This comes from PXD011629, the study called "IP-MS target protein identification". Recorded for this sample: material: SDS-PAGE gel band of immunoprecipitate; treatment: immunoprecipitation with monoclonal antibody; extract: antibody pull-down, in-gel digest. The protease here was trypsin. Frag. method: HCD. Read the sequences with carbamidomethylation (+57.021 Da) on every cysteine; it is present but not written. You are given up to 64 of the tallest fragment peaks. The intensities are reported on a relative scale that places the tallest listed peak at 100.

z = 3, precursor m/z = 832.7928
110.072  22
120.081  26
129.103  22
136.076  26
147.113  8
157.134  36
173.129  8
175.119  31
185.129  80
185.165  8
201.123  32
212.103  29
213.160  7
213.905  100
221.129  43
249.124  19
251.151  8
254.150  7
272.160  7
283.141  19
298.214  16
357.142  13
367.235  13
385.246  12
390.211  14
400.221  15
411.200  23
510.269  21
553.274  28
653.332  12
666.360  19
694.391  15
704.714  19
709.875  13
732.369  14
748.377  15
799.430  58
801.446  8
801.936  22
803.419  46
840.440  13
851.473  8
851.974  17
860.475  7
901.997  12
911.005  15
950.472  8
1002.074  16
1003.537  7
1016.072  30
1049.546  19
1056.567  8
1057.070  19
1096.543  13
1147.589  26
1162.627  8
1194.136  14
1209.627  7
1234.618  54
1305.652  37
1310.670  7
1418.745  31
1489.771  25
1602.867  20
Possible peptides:
* LALSPNAQVLALASGSSIHLYNTR: 99%
Modified residues: none
Elemental formula: C110H182N32O34
Calculated monoisotopic mass: 2495.3496 Da
Error: +2.8 ppm
Matched intensity: 58%
Cleavages seen: 16 of 23
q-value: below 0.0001
Source protein: Transducin beta-like protein 2 (TBL2, Q9Y4P3)
Species: Homo sapiens
Measured neutral mass: 2495.357 Da
Order not fixed by the main ion series: L1-A2, P5-Q8, G15-S16, S17-I18, N22-T23
What each peak is:
175.12 → y1 +R
390.21 → y3 +NT
553.27 → y4 +Y
666.36 → y5 +L
803.42 → y6 +H
1003.54 → y8 +SI
1147.59 → y10 +GS
1234.62 → y11 +S
1305.65 → y12 +A
653.33 → y12(2+)
1418.75 → y13 +L
709.88 → y13(2+)
1489.77 → y14 +A
1602.87 → y15 +L
801.94 → y15(2+)
851.47 → y16(2+) +V
1056.57 → y20(2+)
185.13 → b2 +LA
298.21 → b3 +L
385.25 → b4 +S
367.24 → b4-H2O
157.13 → a2
173.13 → int(LS-CO)
185.17 → int(VL-CO)
201.12 → int(LS)
212.10 → int(PN)
213.16 → int(VL)
251.15 → int(IH)
254.15 → int(ALS-H2O)
272.16 → int(ALS)
283.14 → int(PNA)
411.20 → int(PNAQ)
510.27 → int(PNAQV)
110.07 → imm. H
136.08 → imm. Y
1057.07 → y20(2+) 13C